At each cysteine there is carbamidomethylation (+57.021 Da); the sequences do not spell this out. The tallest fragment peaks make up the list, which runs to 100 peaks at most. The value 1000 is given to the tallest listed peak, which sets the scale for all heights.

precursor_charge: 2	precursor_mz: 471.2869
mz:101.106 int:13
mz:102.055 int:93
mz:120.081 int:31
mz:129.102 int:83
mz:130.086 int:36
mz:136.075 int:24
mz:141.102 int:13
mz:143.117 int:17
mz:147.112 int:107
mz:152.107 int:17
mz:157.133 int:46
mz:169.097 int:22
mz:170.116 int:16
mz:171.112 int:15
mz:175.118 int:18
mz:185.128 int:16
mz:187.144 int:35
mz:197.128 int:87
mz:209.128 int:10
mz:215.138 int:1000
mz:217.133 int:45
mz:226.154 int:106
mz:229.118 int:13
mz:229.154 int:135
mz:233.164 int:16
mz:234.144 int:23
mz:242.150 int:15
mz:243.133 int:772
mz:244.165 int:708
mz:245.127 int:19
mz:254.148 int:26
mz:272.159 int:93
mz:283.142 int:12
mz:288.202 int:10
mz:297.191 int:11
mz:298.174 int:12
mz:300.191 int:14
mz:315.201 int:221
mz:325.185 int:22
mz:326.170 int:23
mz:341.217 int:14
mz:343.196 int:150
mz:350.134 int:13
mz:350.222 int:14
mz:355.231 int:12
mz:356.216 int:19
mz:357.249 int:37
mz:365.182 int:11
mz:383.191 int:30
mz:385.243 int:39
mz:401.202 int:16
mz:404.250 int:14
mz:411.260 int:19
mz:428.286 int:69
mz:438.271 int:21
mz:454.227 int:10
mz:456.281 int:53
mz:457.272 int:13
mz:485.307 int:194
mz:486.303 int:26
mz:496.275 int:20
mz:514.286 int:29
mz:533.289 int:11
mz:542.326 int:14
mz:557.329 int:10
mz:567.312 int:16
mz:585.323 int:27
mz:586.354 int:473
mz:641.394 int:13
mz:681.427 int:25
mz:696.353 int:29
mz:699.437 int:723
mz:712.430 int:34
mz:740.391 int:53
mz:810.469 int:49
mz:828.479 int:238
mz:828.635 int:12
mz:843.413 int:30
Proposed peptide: LEITGLAPK (near certain)
Modified residues: none; Theoretical neutral mass: 940.5593 Da; Backbone bonds with an ion: 8 of 8; Observed mass: 940.559 Da; Stretches of unproven order: none
Peak identities: 101.106 = immonium K | 102.055 = immonium E | 129.102 = y1-H2O | 130.086 = y1-NH3 | 141.102 = internal-AP-CO | 143.117 = internal-GL-CO | 147.112 = y1 | 157.133 = internal-LA-CO | 169.097 = internal-AP | 171.112 = internal-GL | 185.128 = internal-LA | 215.138 = a2 | 226.154 = y2-H2O | 242.150 = internal-GLA | 243.133 = b2 | 244.165 = y2 | 254.148 = internal-ITG-H2O | 272.159 = internal-ITG | 297.191 = y3-H2O | 298.174 = y3-NH3 | 315.201 = y3 | 341.217 = y7-H2O 2+ | 343.196 = internal-TGLA | 350.222 = y7 2+ | 356.216 = b3 | 385.243 = internal-ITGL | 401.202 = internal-EITG | 411.260 = y4-NH3 | 428.286 = y4 | 485.307 = y5 | 496.275 = b5-H2O | 514.286 = b5 | 586.354 = y6 | 681.427 = y7-H2O | 699.437 = y7 | 810.469 = y8-H2O | 828.479 = y8

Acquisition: Derived from Marchantia polymorpha. Experimental condition: run type: fraction series; material: thallus with rhizoids; pooled conditions: Tak-1, Tak-2, Mpfer-1, Mpmri-1; extract: strong cation exchange fractionation; fraction: SCX fraction 6. Digestion was done with trypsin. Instrument: Q Exactive Plus (fragmentation by HCD).